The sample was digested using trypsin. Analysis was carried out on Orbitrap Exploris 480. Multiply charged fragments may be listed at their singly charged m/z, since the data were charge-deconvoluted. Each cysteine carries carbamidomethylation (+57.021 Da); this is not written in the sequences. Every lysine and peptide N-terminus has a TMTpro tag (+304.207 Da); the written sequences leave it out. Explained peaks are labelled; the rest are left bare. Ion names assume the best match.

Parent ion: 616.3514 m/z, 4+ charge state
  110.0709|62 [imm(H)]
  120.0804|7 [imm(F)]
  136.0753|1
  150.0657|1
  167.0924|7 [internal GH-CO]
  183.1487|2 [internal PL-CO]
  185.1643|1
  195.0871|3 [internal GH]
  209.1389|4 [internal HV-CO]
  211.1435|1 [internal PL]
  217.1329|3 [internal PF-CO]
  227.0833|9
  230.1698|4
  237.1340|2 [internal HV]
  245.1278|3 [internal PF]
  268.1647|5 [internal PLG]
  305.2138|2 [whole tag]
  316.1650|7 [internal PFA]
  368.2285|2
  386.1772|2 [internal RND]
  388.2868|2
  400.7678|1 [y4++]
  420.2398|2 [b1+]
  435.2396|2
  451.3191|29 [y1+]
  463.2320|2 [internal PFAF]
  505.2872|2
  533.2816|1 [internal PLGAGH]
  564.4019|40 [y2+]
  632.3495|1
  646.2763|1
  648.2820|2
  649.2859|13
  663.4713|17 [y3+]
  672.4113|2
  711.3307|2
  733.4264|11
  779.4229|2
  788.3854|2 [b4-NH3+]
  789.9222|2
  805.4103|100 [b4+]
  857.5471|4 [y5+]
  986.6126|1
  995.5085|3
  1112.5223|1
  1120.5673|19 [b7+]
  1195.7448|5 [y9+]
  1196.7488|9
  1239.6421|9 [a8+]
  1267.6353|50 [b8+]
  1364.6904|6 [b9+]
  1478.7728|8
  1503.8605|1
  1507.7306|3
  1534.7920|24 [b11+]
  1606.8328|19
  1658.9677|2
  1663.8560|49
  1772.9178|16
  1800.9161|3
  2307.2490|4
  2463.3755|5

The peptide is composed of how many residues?
The peptide has 17 residues.

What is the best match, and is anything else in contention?
  DRNDPFAFPLGAGHVIK (99%)

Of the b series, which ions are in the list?
b1, b4, b7, b8, b9 and b11.